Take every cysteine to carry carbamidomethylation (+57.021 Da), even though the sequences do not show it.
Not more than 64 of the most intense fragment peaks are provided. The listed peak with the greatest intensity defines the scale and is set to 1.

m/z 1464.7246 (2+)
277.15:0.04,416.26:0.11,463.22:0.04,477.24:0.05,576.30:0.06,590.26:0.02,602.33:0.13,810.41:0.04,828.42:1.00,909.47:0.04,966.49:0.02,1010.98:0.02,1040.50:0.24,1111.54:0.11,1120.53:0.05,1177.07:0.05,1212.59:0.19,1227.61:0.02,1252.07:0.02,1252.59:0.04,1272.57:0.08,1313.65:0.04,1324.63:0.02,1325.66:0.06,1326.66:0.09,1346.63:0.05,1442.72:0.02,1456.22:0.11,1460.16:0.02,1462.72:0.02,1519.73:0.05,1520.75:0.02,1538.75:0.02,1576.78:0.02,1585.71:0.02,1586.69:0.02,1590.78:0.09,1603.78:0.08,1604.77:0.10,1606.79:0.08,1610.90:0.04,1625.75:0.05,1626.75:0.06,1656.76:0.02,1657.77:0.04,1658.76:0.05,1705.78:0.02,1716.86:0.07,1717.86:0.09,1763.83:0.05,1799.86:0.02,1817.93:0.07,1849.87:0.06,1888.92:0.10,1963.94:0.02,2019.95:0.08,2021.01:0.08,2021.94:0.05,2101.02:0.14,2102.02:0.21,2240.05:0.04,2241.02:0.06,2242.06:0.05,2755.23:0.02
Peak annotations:
b2 277.15
y4 416.26
YAEV internal 463.22
b4 477.24
b5 576.30
y6 602.33
y8-H2O 810.41
y8 828.42
b8 909.47
b9 966.49
y10 1040.50
y11 1111.54
y23 2+ 1120.53
y24 2+ 1177.07
y12 1212.59
y13 1325.66
y27 2+ 1326.66
precursor-NH3 2+ 1456.22
y14 1462.72
y15 1519.73
y16 1590.78
b16 1603.78
b17 1716.86
b17 iso1 1717.86
b18 1817.93
y19 1849.87
b19 1888.92
y21 2019.95
b21 2101.02
b21 iso1 2102.02
y23 2240.05
Putative peptide: IYAEVLGYGLSGDAGHITAPDPEGEGALR (confidence 99%)
PTMs: none | Molecular formula: C129H198N34O44 | Calculated monoisotopic mass: 2927.4301 Da | Intensity explained: 74% | Neutral mass: 2927.435 Da | Order taken from the database: I1-Y2, A3-E4, G7-Y8, S11-D13, P20-D21, P22-E23, G24-E25, G26-R29

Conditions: Sample origin: Homo sapiens. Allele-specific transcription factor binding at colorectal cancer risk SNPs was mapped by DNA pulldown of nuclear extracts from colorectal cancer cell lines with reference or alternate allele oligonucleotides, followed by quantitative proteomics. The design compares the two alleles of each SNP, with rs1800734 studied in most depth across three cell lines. Sample conditions: strain: LoVo. The protease here was trypsin. Fragmentation type: HCD.